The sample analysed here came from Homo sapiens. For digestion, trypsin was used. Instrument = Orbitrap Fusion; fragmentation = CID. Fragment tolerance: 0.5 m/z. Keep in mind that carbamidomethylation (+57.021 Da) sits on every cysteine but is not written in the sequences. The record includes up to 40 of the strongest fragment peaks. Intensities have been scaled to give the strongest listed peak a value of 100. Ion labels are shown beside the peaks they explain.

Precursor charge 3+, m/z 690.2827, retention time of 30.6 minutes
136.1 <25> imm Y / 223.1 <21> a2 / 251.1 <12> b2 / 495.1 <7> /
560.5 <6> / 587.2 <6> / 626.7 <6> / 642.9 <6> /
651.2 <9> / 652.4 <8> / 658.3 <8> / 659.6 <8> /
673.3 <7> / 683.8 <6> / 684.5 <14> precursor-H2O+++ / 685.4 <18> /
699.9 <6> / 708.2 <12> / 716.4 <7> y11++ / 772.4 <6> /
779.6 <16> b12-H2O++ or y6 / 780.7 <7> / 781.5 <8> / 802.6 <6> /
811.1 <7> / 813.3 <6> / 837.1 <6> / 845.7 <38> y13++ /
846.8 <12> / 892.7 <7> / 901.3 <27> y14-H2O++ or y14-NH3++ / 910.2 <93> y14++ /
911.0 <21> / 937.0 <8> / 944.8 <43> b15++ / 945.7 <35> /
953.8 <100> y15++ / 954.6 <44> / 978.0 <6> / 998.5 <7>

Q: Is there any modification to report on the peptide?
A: No modification to report.

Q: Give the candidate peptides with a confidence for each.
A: YSEEEQHEEEERPTNY
ID confidence: 99%
Runners-up: -